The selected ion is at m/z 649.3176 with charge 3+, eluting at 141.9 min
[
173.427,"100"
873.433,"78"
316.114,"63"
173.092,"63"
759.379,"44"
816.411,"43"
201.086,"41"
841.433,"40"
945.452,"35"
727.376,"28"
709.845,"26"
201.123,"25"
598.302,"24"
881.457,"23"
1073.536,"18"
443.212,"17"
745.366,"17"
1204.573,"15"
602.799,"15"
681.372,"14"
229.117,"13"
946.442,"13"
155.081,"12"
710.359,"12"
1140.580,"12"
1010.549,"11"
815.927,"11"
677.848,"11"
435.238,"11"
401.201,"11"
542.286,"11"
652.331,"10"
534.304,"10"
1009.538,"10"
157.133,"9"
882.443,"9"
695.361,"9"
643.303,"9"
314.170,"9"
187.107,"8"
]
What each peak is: 173.092 -> a(2), 201.086 -> b(2), 201.123 -> internal DI-CO, 229.117 -> internal DI, 314.170 -> internal VDV, 316.114 -> b(3), 435.238 -> y(3), 443.212 -> internal DIVD, 534.304 -> y(4)-CH4SO, 598.302 -> y(4), 602.799 -> y(9)++, 643.303 -> b(6), 652.331 -> y(10)++, 677.848 -> y(11)-CH4SO++, 681.372 -> y(5)-CH4SO, 709.845 -> y(11)++, 727.376 -> y(12)-CH4SO++, 745.366 -> y(5), 759.379 -> y(12)++, 815.927 -> y(13)++, 816.411 -> y(6), 841.433 -> y(14)-CH4SO++, 873.433 -> y(14)++, 881.457 -> y(7)-CH4SO, 945.452 -> y(7), 1073.536 -> y(8), 1140.580 -> y(9)-CH4SO, 1204.573 -> y(9)
What it could be:
* AEDIVDVMKEAFYLM[+15.9949]R	secure, 99%
Molecular formula: C86H136N20O27S2
Theoretical neutral mass: 1944.9325 Da
Precursor mass error: -0.8 ppm
Intensity explained: 77%
Protein: Glyoxylate carboligase (ABID13_002831, A0AA41K554)
Observed mass: 1944.931 Da

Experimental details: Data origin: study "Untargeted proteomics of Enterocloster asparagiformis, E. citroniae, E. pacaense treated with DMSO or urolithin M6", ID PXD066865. Peptides were generated by digestion with trypsin. The mass spectrometer was Orbitrap Fusion.